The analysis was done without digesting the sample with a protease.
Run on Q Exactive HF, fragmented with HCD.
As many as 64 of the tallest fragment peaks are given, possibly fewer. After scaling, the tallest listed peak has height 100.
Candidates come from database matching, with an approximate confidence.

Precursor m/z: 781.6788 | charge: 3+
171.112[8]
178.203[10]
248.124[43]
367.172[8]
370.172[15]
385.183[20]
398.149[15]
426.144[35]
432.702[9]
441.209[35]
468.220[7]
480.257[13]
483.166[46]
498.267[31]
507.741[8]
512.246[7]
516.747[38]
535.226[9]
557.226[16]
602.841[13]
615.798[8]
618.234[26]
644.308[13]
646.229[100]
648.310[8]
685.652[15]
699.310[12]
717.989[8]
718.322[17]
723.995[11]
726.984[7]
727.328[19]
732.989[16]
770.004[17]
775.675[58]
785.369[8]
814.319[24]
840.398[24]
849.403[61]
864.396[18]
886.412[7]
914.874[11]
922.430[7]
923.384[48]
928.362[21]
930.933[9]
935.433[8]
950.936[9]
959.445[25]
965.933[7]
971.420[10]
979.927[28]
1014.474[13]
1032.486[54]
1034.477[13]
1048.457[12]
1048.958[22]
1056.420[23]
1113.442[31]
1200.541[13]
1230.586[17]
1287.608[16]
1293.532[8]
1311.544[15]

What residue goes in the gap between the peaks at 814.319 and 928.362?
The difference is 114.043, which corresponds to asparagine (N), residue mass 114.043.

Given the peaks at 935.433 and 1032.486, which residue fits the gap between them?
With a residue mass of 97.053, proline (P) matches the gap of 97.053.

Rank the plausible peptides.
(ac)-MDHGYPANQGPTPAHNDIHTQ
Estimated confidence: 99%
Not ruled out: none

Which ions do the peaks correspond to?
248.12 y2, 385.18 y3, 498.27 y4, 864.40 y7, 432.70 y7++, 935.43 y8, 468.22 y8++, 1032.49 y9, 516.75 y9++, 1230.59 y11, 615.80 y11++, 1287.61 y12, 644.31 y12++, 849.40 y16++, 930.93 y17++, 959.45 y18++, 685.65 y19+++, 724.00 y20+++, 426.14 b3, 483.17 b4, 646.23 b5, 814.32 b7, 928.36 b8, 1056.42 b9, 1113.44 b10, 557.23 b10++, 1311.54 b12, 923.38 b17++, 979.93 b18++, 1048.46 b19++, 367.17 y3-H2O, 480.26 y4-H2O, 1014.47 y9-H2O, 507.74 y9-H2O++, 840.40 y16-H2O++, 950.94 y18-NH3++, 1293.53 b12-H2O, 914.87 b17-NH3++, 971.42 b18-NH3++, 398.15 a3, 618.23 a5, 775.68 precursor-H2O+++, 535.23 internal-PAHND, 648.31 internal-PAHNDI, 1048.96 b19++ M+1